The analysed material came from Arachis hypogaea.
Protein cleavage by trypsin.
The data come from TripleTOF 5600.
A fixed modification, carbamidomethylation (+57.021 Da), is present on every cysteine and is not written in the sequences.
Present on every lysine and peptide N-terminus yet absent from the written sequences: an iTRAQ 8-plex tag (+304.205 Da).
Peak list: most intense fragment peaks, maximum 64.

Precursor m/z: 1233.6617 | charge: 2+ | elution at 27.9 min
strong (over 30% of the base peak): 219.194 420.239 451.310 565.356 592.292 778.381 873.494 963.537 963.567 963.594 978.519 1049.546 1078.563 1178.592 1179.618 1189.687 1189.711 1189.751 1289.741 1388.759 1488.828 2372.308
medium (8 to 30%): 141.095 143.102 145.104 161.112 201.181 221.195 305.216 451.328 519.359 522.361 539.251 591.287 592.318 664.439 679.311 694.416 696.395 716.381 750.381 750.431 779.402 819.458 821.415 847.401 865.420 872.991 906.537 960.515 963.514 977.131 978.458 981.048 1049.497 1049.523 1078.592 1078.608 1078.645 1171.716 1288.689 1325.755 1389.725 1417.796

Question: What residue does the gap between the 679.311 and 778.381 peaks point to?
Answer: The observed gap, 99.070, agrees with the residue mass of valine (V), 99.068.

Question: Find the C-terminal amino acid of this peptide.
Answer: Residue: lysine (K).

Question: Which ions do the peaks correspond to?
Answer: b1 = 420.24; y1 = 451.31; y2 = 565.36; b3 = 592.29; b4 = 679.31; y3 = 696.40; b5 = 778.38; b6-H2O = 847.40; b6 = 865.42; y5 = 906.54; y6 = 963.57; b7 = 978.52; b8 = 1049.55; y7 = 1078.59; b9 = 1178.59; y11 = 1488.83

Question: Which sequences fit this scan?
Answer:
1. DGDSVSIAEPLN[Deamidated]GPLMNK (prob. 95%)

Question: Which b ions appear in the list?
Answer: b1, b3, b4, b5, b6, b7, b8 and b9.

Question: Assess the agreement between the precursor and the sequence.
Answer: Calc. m/z 1233.6539, error +6.3 ppm.

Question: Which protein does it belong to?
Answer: CN hydrolase domain-containing protein (Ahy_A09g041775, A0A445BDU7), residues 79 to 96 (not unique: other genes encoding it, 1).

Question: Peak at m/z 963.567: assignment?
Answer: The peak at m/z 963.567 is assigned to y6, which represents the last 6 residues (GPLMNK), charge 1+.